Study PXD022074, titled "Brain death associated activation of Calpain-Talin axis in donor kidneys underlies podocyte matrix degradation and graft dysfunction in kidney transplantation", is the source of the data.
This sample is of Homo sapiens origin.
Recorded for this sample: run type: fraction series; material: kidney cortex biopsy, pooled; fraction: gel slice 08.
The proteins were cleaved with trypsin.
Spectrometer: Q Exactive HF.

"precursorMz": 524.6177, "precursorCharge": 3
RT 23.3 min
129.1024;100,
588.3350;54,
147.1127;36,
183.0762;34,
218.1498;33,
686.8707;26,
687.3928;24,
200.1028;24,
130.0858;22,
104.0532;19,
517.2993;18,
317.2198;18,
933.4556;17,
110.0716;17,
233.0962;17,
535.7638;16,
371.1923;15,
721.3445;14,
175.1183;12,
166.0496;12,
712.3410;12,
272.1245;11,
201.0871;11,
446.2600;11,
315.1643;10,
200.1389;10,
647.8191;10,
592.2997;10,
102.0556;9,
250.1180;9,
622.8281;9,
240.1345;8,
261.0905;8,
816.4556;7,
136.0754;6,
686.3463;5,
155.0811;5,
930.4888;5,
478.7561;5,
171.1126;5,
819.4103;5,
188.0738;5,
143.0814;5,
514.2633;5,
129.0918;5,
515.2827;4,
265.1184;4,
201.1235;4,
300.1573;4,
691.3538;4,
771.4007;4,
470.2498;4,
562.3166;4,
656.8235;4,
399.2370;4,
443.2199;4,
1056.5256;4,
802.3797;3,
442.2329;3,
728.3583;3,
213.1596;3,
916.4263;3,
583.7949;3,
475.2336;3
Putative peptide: AQKADKNEVAAEVAK
P(correct): 0.99
PTMs: none
Chemical formula: C66H114N20O24
Error: -0.1 ppm
Share of listed intensity explained: 66%
Bonds covered: 13 of 14
Species: Homo sapiens
Neutral mass: 1570.831 Da
Order taken from the database: A1-Q2
Marked peaks:
- E immonium, 102.0556
- y1-H2O, 129.1024
- y1-NH3, 130.0858
- AA internal, 143.0814
- y1, 147.1127
- VA internal, 171.1126
- b2-NH3, 183.0762
- b2, 200.1028
- y2-H2O, 200.1389
- AE internal, 201.0871
- y2-NH3, 201.1235
- y2, 218.1498
- AAE internal, 272.1245
- EVA internal, 300.1573
- KAD internal, 315.1643
- y3, 317.2198
- EVAA internal, 371.1923
- b4, 399.2370
- b8(2+), 443.2199
- y4, 446.2600
- b5, 514.2633
- y5, 517.2993
- y6, 588.3350
- y12(2+), 622.8281
- y13(2+), 686.8707
- y7, 687.3928
- y8, 816.4556
- y9, 930.4888
Looks chimeric with: MEELHNQEMQKR, 3+, precursor 524.92. Ions: y1 175.1183, b2 261.0905, y4 562.3166, y5 691.3538, y6 819.4103, y7 933.4556